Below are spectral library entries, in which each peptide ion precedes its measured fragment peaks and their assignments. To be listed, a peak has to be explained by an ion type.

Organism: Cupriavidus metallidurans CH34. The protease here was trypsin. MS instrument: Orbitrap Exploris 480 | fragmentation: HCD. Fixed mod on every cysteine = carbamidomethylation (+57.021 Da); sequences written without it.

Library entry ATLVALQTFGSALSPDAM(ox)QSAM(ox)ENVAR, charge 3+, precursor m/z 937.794
1) 212.1021 14 internal QT-H2O
2) 213.0864 35 internal PD
3) 213.1597 15 internal LV
4) 230.1131 13 internal QT
5) 242.1503 16 internal LQ
6) 246.1557 38 y2
7) 268.1656 100 b3-H2O
8) 284.1245 28 internal PDA
9) 286.1774 21 b3
10) 300.1186 18 internal SPD
11) 367.2328 14 b4-H2O
12) 371.1550 12 internal SPDA
13) 385.2451 37 b4
14) 428.2846 14 a5
15) 431.1571 25 internal PDAM(ox)
16) 438.2716 16 b5-H2O
17) 456.2826 37 b5
18) 459.2634 26 y4
19) 551.3545 18 b6-H2O
20) 569.3710 14 b6
21) 588.3082 29 y5
22) 671.3442 18 y6-CH4SO
23) 694.3171 41 y13-CH4SO(2+)
24) 726.3207 34 y13(2+)
25) 735.3479 27 y6
26) 742.3873 30 y7-CH4SO
27) 806.3850 37 y7
28) 829.4180 46 y8-CH4SO
29) 893.4122 67 y8
30) 957.4745 30 y9-CH4SO
31) 1021.4727 33 y9
32) 1104.5120 20 y10-CH4SO
33) 1143.6021 13 b12-NH3
34) 1168.5061 20 y10
35) 1175.5424 20 y11-CH4SO
36) 1205.5780 16 y23-NH3(2+)
37) 1290.5817 19 y12-CH4SO
38) 1387.6295 67 y13-CH4SO
39) 1451.6224 42 y13
40) 1474.6609 26 y14-CH4SO
41) 1538.6799 17 y14
Conf.: confident, 99%

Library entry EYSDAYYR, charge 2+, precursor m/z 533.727
1) 112.0869 4 R-NH3 immonium
2) 136.0755 100 Y immonium
3) 158.0927 8 y1-NH3
4) 175.0714 3 internal SD-CO
5) 175.1188 30 y1
6) 203.0664 7 internal SD
7) 265.1179 26 a2
8) 274.1036 7 internal SDA
9) 275.1028 10 b2-H2O
10) 321.1558 10 y2-NH3
11) 338.1820 12 y2
12) 501.2454 9 y3
13) 572.2776 14 y4
14) 687.3103 6 y5
15) 774.3389 6 y6
Conf.: confident, 99%

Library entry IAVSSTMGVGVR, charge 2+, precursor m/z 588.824
1) 157.1332 39 a2
2) 158.0928 19 y1-NH3
3) 175.1188 77 y1
4) 185.1283 70 b2
5) 274.1865 33 y2
6) 487.2998 16 y5
7) 719.3953 17 y7
8) 806.4210 33 y8
9) 893.4493 100 y9
10) 992.5205 37 y10
11) 1063.5635 26 y11
Conf.: confident, 99%

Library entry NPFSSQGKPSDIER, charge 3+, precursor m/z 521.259
1) 175.1189 37 y1
2) 184.1081 6 a2
3) 185.0924 6 internal PS
4) 186.1231 24 internal GK
5) 195.0764 6 b2-NH3
6) 212.1027 7 b2
7) 216.0974 8 internal SQ
8) 342.1451 6 b3-NH3
9) 358.6835 25 y6(2+)
10) 417.2486 12 y3
11) 429.1812 8 b4-NH3
12) 506.7583 6 y9-NH3(2+)
13) 532.2695 10 y4
14) 558.7842 11 y10(2+)
15) 602.2997 22 y11(2+)
16) 619.3057 19 y5
17) 675.8380 15 y12(2+)
18) 699.3334 8 y6-NH3
19) 716.3568 100 y6
20) 724.3641 6 y13(2+)
21) 901.4727 14 y8
Conf.: confident, 99%

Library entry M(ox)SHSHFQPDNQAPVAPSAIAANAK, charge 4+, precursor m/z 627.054
1) 185.0919 14 internal PS
2) 197.1279 42 internal PV
3) 213.0864 13 internal PD
4) 218.1496 9 y2
5) 238.1195 17 internal APS-H2O
6) 256.1289 21 internal APS
7) 257.1262 8 internal AAN
8) 268.1645 35 internal APV
9) 327.1295 17 internal PDN
10) 332.1919 14 y3
11) 369.2147 10 internal PSAI
12) 386.2023 10 y4-NH3
13) 421.7394 57 y9(2+)
14) 436.1761 25 b7(2+)
15) 455.1884 26 internal QPDN
16) 474.2660 41 y5
17) 526.2267 18 internal PDNQA
18) 542.2204 21 b9(2+)
19) 587.3475 24 y6
20) 590.2385 11 b10-H2O(2+)
21) 599.2404 47 b10(2+)
22) 654.7545 18 b11-NH3(2+)
23) 658.3917 39 y7
24) 663.2700 100 b11(2+)
25) 689.7834 12 b12-H2O(2+)
26) 690.2796 20 b12-NH3(2+)
27) 698.7903 63 b12(2+)
28) 725.3470 15 b21(3+)
29) 743.2970 18 b6
30) 745.4205 55 y8
31) 807.3540 10 b7-CH4SO
32) 842.4747 78 y9
33) 871.3525 72 b7
34) 913.5158 22 y10
35) 1109.6288 18 y12
36) 1396.5614 12 b12
Conf.: confident, 99%